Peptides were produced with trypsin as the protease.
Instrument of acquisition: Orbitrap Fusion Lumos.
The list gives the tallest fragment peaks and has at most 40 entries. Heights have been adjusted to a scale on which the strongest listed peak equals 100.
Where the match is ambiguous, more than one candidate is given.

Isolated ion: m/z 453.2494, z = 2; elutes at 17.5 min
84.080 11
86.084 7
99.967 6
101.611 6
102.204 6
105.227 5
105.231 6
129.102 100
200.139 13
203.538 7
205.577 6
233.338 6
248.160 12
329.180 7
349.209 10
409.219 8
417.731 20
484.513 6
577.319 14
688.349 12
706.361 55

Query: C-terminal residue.
K, that is, lysine.

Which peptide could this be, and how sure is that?
AKELDTTK
Certainty: very strong, 99%
Other contenders: nothing close

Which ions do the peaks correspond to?
y1-H2O 129.102
y6 706.361
y7^2+ 417.731
y5 577.319
b2 200.139
y2 248.160
y6-H2O 688.349
imm(K-NH3) 84.080
y3 349.209
y7-NH3^2+ 409.219
b3 329.180

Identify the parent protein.
TPR domain protein (CUB97_02315, A0A0S3UIL2), residues 374 to 381 (not unique: other genes encoding it, 7).

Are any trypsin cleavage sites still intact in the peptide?
1, located after K2.

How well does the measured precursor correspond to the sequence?
The deviation from the calculated m/z of 453.2506 is -2.6 ppm.

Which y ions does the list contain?
y2, y3, y5, y6 and y7.